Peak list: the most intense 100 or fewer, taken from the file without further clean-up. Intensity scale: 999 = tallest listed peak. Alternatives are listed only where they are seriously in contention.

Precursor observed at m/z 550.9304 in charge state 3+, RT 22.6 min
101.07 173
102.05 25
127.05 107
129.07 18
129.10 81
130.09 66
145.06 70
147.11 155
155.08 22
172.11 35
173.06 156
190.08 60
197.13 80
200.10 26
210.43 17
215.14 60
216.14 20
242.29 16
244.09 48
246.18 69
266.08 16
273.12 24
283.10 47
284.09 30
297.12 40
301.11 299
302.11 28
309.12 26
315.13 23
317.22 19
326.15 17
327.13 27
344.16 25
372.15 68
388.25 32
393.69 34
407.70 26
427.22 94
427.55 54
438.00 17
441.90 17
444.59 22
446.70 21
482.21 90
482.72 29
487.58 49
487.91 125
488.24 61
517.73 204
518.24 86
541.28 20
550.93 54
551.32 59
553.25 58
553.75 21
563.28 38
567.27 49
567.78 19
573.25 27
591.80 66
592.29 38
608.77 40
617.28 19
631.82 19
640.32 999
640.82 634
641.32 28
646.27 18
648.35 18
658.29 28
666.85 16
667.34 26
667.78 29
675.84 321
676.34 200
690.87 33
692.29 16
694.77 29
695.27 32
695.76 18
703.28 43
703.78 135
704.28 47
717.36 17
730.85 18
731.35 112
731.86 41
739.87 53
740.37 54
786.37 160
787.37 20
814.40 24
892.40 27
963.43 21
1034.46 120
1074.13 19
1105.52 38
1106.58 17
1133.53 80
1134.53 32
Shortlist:
* GDQAPGHDREAEAAVK, probability 99%
Mods: none; Calculated monoisotopic mass: 1649.7758 Da; Precursor error: -3.9 ppm; Explained intensity: 60%; Cleavages seen: 9 of 15; From protein: Synaptotagmin-like protein 1 (SYTL1, Q8IYJ3); Residues: 114-129
Marked peaks:
147.11  y1
246.18  y2
317.22  y3
388.25  y4
563.28  y10²⁺
591.80  y11²⁺
640.32  y12²⁺
675.84  y13²⁺
739.87  y14²⁺
173.06  b2
301.11  b3
372.15  b4
667.78  b13²⁺
129.10  y1-H2O
130.09  y1-NH3
731.35  y14-NH3²⁺
283.10  b3-H2O
284.09  b3-NH3
145.06  a2
273.12  a3
344.16  a4
550.93  parent³⁺
155.08  internal PG
172.11  internal QA-CO
200.10  internal QA
244.09  internal DQ
315.13  internal DQA
101.07  Imm-Q
102.05  Imm-E
302.11  b3+i
592.29  y11²⁺+i
640.82  y12²⁺+i
641.32  y12²⁺+2i
676.34  y13²⁺+i
731.86  y14-NH3²⁺+i
740.37  y14²⁺+i

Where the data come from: Sample: Homo sapiens. Proteins were proteolysed with trypsin. Fragmentation: HCD.